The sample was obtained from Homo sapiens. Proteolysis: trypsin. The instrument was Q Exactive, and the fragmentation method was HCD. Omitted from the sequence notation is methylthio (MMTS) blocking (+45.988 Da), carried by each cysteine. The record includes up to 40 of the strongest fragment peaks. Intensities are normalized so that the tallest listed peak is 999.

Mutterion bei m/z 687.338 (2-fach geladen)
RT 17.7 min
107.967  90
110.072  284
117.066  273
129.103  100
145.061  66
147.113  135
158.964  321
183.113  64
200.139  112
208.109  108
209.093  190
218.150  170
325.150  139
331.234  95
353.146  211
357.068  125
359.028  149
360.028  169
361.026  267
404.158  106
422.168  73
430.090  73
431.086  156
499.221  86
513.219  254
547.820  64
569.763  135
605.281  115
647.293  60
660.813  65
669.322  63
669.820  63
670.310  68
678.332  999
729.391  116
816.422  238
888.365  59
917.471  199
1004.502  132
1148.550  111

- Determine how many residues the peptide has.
  Number of residues: 14.

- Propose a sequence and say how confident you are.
  QPGSSTSSSSHLAK
Confidence: 0.99
Could also be: none in contention

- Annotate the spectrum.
  y1+ 147.113, y2+ 218.150, y3+ 331.234, y7+ 729.391, y8+ 816.422, y9+ 917.471, y10+ 1004.502, y12+ 1148.550, y1-H2O+ 129.103, y2-H2O+ 200.139, b2-H2O+ 208.109, b2-NH3+ 209.093, b4-NH3+ 353.146, b10-H2O+ 888.365, b11-H2O++ 513.219, b12-H2O++ 569.763, b13-H2O++ 605.281, parent-H2O++ 678.332, internal GS-CO 117.066, internal GS 145.061, H immonium 110.072

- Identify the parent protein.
  ORC ubiquitin ligase 1 (OBI1, Q5W0B1), residues 301 to 314.

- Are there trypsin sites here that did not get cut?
  None were missed.

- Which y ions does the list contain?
  y1, y2, y3, y7, y8, y9, y10 and y12.

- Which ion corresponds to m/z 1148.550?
  The signal at m/z 1148.550 is annotated y12+: the last 12 residues (GSSTSSSSHLAK), charge 1+.